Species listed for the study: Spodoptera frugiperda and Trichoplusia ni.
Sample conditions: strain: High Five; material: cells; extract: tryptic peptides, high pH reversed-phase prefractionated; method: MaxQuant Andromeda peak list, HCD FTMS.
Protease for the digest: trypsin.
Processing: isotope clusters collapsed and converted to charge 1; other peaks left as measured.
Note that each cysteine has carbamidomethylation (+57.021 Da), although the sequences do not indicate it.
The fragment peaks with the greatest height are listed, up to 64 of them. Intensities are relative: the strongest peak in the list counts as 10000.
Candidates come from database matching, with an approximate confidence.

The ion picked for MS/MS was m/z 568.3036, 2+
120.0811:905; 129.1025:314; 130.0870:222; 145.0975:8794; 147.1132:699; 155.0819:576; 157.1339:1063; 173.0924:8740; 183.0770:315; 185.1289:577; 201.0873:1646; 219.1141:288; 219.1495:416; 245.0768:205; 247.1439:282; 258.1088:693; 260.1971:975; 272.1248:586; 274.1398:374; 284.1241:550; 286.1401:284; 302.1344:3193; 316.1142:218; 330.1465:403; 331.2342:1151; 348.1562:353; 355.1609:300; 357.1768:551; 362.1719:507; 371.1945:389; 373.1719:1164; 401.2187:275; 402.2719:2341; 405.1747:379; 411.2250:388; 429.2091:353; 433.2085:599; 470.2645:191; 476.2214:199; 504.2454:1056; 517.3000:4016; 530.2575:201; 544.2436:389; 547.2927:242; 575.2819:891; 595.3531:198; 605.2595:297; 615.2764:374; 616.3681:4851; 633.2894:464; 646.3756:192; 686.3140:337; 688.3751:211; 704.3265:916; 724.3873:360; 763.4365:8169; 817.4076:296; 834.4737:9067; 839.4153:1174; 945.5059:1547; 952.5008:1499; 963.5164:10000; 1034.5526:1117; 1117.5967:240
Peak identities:
y1+ +K: 147.11
y2+ +L: 260.20
y3+ +A: 331.23
y4+ +A: 402.27
y5+ +D: 517.30
y6+ +V: 616.37
y7+ +F: 763.44
y8+ +A: 834.47
y9+ +E: 963.52
y10+ +A: 1034.55
b2+ +TA: 173.09
b3+ +E: 302.13
b4+ +A: 373.17
y1-H2O+: 129.10
y1-NH3+: 130.09
y9-H2O+: 945.51
b2-H2O+: 155.08
b3-H2O+: 284.12
b4-H2O+: 355.16
a2+: 145.10
a3+: 274.14
int. AL-CO: 157.13
int. AE-H2O: 183.08
int. AL: 185.13
int. AE: 201.09
int. AF: 219.11
int. FV-CO: 219.15
int. FV: 247.14
int. DAA: 258.11
int. AEA: 272.12
int. VDA: 286.14
int. EAF-H2O: 330.15
int. EAF: 348.16
int. VDAA: 357.18
int. FVD: 362.17
int. DAAL: 371.19
int. AFVD: 433.21
imm F: 120.08
Putative peptide: TAEAFVDAALK (secure, 99%)
Modifications: none | Chemical formula: C51H82N12O17 | Intensity explained: 87% | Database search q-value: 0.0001 | Protein match: protein disulfide-isomerase (LOC113496778, A0A7E5VUT9) | Species: Trichoplusia ni | Observed mass: 1134.593 Da | Residues the ladder does not order: none